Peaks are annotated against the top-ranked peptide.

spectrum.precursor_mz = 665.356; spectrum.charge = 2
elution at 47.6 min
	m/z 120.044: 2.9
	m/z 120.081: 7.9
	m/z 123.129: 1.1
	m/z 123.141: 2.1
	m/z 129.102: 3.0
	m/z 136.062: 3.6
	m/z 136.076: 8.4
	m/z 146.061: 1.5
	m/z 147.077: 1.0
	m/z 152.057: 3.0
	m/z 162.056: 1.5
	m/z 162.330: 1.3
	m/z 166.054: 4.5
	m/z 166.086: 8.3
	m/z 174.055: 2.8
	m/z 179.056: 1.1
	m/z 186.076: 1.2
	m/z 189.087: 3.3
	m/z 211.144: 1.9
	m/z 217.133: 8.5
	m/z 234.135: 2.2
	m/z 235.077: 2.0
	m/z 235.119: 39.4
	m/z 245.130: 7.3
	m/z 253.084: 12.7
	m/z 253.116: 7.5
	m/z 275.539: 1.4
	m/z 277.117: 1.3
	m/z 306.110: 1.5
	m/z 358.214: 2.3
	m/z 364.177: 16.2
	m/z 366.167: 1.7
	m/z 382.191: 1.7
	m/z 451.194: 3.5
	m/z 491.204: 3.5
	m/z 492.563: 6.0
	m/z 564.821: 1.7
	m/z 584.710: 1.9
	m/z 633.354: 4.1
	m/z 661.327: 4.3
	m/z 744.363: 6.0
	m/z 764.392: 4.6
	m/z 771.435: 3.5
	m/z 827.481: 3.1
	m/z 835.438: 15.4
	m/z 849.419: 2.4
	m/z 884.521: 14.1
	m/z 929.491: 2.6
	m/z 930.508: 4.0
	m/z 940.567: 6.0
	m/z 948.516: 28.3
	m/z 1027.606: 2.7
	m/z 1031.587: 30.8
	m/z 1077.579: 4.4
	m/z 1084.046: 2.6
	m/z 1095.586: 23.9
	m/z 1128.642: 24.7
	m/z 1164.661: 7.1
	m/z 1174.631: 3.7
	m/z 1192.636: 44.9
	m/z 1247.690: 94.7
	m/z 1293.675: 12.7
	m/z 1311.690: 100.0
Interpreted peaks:
- y10, 1192.636
- b2, 235.119
- y9-CH4SO, 1031.587
- y8, 948.516
- y10-CH4SO, 1128.642
- y9, 1095.586
- b3-H2O, 364.177
- y7, 835.438
- y8-CH4SO, 884.521
- y2, 253.084
- imm. F, 120.081
- b10, 1164.661
- y6, 764.392
- y1, 166.054
- y9-H2O, 1077.579
- parent-CH4SO++, 633.354
- y8-H2O, 930.508
- y10-H2O, 1174.631
- y7-CH4SO, 771.435
- y2-CH4SO, 189.087
- int(PFL), 358.214
- y2-H2O, 235.077
- b3, 382.191
- y3, 366.167
Shortlist:
1. HPFLAERIISM(+15.99) [confident]
Modifications: oxidation on M11
Elemental formula: C60H96N16O16S
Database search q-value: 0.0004
Protein: Ubiquitin conjugation factor E4 A (UBE4A, Q14139)
Residues: 870-880
Taxon: Homo sapiens
Observed mass: 1328.697 Da
Stretches of unproven order: E6-I8

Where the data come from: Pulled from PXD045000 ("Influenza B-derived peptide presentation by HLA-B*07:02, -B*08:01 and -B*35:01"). The analysed material came from Homo sapiens. Conditions of this sample: strain: C1R.B*35:01; material: B-lymphoblastoid cells; genotype: transfected with HLA-B*35:01; treatment: uninfected; extract: HLA class I peptides immunopurified with W6/32 antibody; fraction: pool 2. Enzyme field: none; sample not digested. Instrument | Q Exactive.